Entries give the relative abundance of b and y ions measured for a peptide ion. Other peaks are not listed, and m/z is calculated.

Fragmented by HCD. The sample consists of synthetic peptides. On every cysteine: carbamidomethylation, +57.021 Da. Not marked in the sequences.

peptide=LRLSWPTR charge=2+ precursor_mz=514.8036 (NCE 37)
175.119 95 y1
270.192 24 b2
276.167 3 y2
328.698 6 b5²⁺
373.219 33 y3
377.224 5 b6²⁺
383.277 5 b3
427.748 2 b7²⁺
458.262 15 y7²⁺
470.309 18 b4
559.299 20 y4
646.331 58 y5
656.388 79 b5
759.415 100 y6
854.488 17 b7

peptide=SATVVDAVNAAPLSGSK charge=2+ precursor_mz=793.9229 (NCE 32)
159.076 8 b2
234.145 3 y2
260.124 30 b3
291.166 7 y3
359.193 20 b4
378.198 18 y4
458.261 5 b5
491.282 2 y5
573.288 3 b6
588.335 100 y6
644.325 5 b7
659.372 29 y7
730.409 16 y8
743.393 1 b8
844.452 39 y9
928.473 3 b10
943.521 22 y10
1014.558 15 y11
1129.585 38 y12
1228.653 23 y13
1327.722 3 y14

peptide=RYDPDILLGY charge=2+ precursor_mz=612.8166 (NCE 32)
182.081 44 y1
239.103 40 y2
324.143 2 b5²⁺
352.187 8 y3
380.685 2 b6²⁺
435.199 30 b3
437.227 3 b7²⁺
647.278 53 b5
760.362 90 b6
873.446 100 b7
986.531 30 b8
1043.552 17 b9

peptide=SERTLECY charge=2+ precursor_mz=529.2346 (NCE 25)
182.081 44 y1
217.082 4 b2
342.112 48 y2
358.682 8 b6²⁺
373.183 4 b3
438.698 19 b7²⁺
471.154 4 y3
474.231 4 b4
587.315 25 b5
716.357 100 b6
841.387 6 y6
876.388 50 b7

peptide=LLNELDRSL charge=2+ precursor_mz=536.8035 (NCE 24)
132.102 4 y1
219.134 3 y2
227.175 37 b2
341.218 8 b3
375.235 5 y3
423.719 14 y7²⁺
427.740 1 b7²⁺
470.261 11 b4
471.256 12 b8²⁺
490.262 18 y4
583.345 3 b5
603.346 25 y5
732.389 17 y6
846.432 100 y7
854.473 3 b7
941.505 4 b8
959.516 13 y8

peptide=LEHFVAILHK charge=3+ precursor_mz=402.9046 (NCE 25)
142.589 1 y2²⁺
147.113 18 y1
199.132 12 y3²⁺
243.134 19 b2
255.674 28 y4²⁺
264.134 9 b4²⁺
284.172 79 y2
291.192 32 y5²⁺
313.668 11 b5²⁺
340.726 4 y6²⁺
349.187 6 b6²⁺
380.193 52 b3
397.256 100 y3
414.261 6 y7²⁺
482.790 65 y8²⁺
510.340 50 y4
527.261 33 b4
530.801 1 b9²⁺
547.311 40 y9²⁺
581.377 65 y5
626.330 24 b5
680.445 13 y6
697.367 42 b6
810.451 9 b7
827.514 16 y7
923.535 2 b8

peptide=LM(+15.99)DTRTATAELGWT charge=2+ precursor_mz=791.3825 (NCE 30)
120.066 4 y1
261.127 10 b2
306.145 36 y2
363.166 5 y3
376.154 4 b3
403.197 2 b7²⁺
453.721 6 b8²⁺
476.250 6 y4
489.240 12 b9²⁺
553.285 1 y10²⁺
553.761 49 b10²⁺
605.293 2 y5
610.303 10 b11²⁺
633.302 5 b5
638.814 10 b12²⁺
676.330 2 y6
731.853 7 b13²⁺
734.350 3 b6
805.387 8 b7
906.435 11 b8
949.463 4 y9
977.472 19 b9
1105.564 2 y10
1106.515 55 b10
1219.599 33 b11
1276.620 100 b12
1321.638 4 y12

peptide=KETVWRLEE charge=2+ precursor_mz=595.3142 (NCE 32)
148.060 13 y1
258.145 11 b2
277.103 2 y2
359.193 4 b3
390.187 2 y3
400.724 2 b6²⁺
457.266 2 b7²⁺
458.261 4 b4
521.788 9 b8²⁺
546.288 8 y4
732.367 38 y5
800.441 3 b6
831.436 23 y6
913.525 2 b7
932.484 100 y7
1061.526 70 y8

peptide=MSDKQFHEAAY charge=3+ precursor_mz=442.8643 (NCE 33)
182.081 100 y1
219.080 12 b2
253.118 9 y2
334.107 4 b3
437.697 45 b7²⁺
462.202 3 b4
502.219 66 b8²⁺
537.737 36 b9²⁺
573.256 8 b10²⁺
590.257 8 y5
598.273 1 y10²⁺
737.325 11 y6
874.388 9 b7

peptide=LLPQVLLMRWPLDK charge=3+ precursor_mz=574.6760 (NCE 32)
147.113 19 y1
227.175 27 b2
262.140 18 y2
375.224 2 y3
472.277 17 y4
529.794 8 y8²⁺
551.355 8 b5
586.336 16 y9²⁺
635.871 48 y10²⁺
658.356 7 y5
699.900 35 y11²⁺
748.426 100 y12²⁺
804.968 1 y13²⁺
814.457 8 y6
945.497 16 y7
1058.582 18 y8
1171.666 20 y9
1270.734 17 y10
1398.793 2 y11